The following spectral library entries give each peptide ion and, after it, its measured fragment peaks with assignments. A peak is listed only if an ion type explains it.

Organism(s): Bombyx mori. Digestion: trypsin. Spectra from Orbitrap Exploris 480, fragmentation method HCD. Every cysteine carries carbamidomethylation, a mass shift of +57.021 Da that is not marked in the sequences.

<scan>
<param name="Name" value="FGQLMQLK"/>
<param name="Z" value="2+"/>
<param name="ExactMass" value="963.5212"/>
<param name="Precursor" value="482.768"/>
<mass_to_charge>101.071 104.053 120.081 129.103 130.086 147.113 177.103 205.097 260.198 299.171 333.154 370.246 371.229 373.191 388.258 519.299 632.380 743.413 760.445 800.432 817.463</mass_to_charge>
<intensity>19 4 100 14 16 28 8 10 9 6 4 4 6 9 6 11 13 7 3 5 18</intensity>
<assignment>"immonium Q" "immonium M" "immonium F" "y1-H2O" "y1-NH3" "y1" "a2" "b2" "y2" "GQL internal" "b3" "y3-H2O" "y3-NH3" "QLM internal" "y3" "y4" "y5" "y6-NH3" "y6" "y7-NH3" "y7"</assignment>
</scan>
Est. probability: 99%